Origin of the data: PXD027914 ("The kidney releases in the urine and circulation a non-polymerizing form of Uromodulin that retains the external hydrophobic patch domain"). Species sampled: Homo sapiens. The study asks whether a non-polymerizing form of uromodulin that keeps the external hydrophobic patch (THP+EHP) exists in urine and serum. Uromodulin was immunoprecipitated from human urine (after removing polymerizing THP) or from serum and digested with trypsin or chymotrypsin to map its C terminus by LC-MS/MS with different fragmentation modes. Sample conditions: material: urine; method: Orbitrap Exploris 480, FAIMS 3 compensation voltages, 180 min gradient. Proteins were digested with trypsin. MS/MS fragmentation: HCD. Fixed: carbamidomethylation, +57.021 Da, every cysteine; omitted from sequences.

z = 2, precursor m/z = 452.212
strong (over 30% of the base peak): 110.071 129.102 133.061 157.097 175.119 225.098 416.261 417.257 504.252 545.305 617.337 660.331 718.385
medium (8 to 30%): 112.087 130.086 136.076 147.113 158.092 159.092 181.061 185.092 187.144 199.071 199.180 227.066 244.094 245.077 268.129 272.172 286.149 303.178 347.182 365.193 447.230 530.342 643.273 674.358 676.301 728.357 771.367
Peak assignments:
175.119,y1+ +R
303.178,y2+ +Q
416.261,y3+ +I
545.305,y4+ +E
660.331,y5+ +D
244.094,b2+ +DQ
158.092,y1-NH3+
286.149,y2-NH3+
771.367,y6-NH3+
227.066,b2-NH3+
112.087,imm R-NH3
Candidates:
* DQDEIQR (99%)
Elemental formula: C35H58N12O16
Backbone bonds with an ion: 5 of 6
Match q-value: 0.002
Taxon: Homo sapiens
Precursor neutral mass: 902.409 Da
Specificity: one end was not made by the enzyme
Residues whose order the peaks leave open: D1-Q2